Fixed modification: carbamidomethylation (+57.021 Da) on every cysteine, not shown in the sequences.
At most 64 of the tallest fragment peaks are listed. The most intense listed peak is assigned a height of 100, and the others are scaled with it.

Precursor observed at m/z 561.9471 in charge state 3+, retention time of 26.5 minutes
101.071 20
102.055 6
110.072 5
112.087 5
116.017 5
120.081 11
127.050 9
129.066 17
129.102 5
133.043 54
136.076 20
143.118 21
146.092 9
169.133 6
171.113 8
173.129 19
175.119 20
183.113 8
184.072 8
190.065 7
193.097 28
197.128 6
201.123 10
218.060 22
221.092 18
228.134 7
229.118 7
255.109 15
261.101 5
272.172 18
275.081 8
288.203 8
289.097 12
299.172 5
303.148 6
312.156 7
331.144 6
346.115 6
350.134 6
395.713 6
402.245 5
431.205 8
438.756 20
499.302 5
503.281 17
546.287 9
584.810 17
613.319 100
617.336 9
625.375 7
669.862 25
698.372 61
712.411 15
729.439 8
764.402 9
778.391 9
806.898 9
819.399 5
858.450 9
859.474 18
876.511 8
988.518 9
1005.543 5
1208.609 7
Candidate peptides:
* AGCGIGYEFSTLRPR (prob. 0.99)
Modifications: only the fixed ones; Calculated monoisotopic mass: 1682.8199 Da; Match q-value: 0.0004; Order not shown by the fragments: S10-R13
Annotation:
y10++ 613.319
y12++ 698.372
Imm-C(cam) 133.043
int. GY-CO 193.097
y11++ 669.862
int. GC 218.060
int. GI-CO 143.118
y1+ 175.119
y7++ 438.756
a2+ 101.071
Imm-Y 136.076
y2+ 272.172
int. GY 221.092
y7-NH3+ 859.474
y8++ 503.281
y9++ 584.810
b2+ 129.066
y6-NH3+ 712.411
b3+ 289.097
Imm-F 120.081
y14++ 806.898
y8-NH3+ 988.518
y13++ 778.391
int. GI 171.113
y6+ 729.439
y7+ 876.511
int. GCG 275.081
int. GIG 228.134
y10-NH3+ 1208.609
int. GC-CO 190.065
y5-NH3+ 625.375
int. GYE 350.134
int. CGI 331.144
Imm-E 102.055
b4+ 346.115
y8+ 1005.543
a3+ 261.101
Imm-R-NH3 112.087

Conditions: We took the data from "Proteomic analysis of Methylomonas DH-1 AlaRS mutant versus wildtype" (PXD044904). The sample material stems from Methylomonas sp. Recorded for this sample: strain: DH-1; material: cells; medium: nitrate mineral salts medium with 20% methane. The proteins underwent trypsin digestion. Spectra from Q Exactive Plus, fragmentation method HCD.